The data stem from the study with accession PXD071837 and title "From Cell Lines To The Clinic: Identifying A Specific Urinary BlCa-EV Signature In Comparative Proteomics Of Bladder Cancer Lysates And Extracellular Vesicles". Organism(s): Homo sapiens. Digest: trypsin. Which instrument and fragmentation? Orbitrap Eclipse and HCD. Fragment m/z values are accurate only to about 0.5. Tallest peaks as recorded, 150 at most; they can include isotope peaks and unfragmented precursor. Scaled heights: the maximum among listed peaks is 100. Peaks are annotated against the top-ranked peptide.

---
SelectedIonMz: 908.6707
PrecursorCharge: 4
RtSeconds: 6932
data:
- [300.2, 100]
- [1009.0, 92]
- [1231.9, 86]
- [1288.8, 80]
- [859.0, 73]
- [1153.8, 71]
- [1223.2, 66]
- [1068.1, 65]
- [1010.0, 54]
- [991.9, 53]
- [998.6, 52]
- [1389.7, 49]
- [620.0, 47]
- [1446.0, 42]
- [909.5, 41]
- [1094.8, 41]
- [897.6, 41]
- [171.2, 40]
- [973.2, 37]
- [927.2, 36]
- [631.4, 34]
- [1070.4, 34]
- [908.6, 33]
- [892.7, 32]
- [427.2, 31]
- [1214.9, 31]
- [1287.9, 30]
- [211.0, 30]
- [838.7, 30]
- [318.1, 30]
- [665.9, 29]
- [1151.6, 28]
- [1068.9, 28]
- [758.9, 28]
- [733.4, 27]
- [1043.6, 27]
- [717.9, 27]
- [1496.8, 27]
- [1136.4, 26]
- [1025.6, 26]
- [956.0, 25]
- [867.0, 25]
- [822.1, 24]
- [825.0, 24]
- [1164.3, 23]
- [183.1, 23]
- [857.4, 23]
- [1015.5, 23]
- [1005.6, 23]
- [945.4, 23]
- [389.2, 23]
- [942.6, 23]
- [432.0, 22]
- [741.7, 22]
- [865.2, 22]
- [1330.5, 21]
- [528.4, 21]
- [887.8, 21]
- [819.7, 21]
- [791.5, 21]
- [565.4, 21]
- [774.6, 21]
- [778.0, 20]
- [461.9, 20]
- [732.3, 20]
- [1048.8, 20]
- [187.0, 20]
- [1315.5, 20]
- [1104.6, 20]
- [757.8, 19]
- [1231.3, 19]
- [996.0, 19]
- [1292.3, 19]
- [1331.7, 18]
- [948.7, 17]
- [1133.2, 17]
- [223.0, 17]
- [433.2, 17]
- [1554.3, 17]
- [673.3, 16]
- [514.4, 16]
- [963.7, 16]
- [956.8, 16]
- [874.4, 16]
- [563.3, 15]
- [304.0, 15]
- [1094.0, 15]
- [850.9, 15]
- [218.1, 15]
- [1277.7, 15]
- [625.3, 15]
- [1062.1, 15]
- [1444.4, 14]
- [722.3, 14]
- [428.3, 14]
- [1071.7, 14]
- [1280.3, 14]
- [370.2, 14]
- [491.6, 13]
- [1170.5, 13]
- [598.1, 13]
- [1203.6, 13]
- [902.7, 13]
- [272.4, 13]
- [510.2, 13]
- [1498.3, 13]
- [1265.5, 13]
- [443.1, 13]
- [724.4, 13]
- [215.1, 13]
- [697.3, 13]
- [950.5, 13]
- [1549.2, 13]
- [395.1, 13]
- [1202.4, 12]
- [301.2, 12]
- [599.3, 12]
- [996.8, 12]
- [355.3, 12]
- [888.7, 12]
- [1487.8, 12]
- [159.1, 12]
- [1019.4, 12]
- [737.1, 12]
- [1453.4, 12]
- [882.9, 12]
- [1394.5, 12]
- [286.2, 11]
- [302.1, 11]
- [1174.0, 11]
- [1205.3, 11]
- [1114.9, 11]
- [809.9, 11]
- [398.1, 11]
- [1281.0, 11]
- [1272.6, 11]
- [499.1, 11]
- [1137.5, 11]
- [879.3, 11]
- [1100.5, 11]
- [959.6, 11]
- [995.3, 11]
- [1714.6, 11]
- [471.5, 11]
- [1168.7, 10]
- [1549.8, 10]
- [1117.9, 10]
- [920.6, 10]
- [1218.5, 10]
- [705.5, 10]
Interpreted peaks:
y2 +AK: 218.1
y6: 631.4
y7 +T: 732.3
y9 +GI: 902.7
y18++: 1009.0
y23++: 1287.9
y26++ +DSI: 1446.0
b2 +IG: 171.2
b3 +E: 300.2
b5 +MP: 528.4
b8 +LTD: 857.4
b16++: 859.0
b19++ +DAF: 1025.6
y12++ or b12++: 665.9
y29+++ or b29+++: 1068.1
y20++ or b20++: 1094.0
y21++ or b21++: 1151.6
y22++ or b22++: 1231.9
Top candidate: IGEMPLTDSILC(cam)DGLTDAFHN(deam)C(cam)HMGITAENVAK [0.75]
Measured neutral mass: 3630.654 Da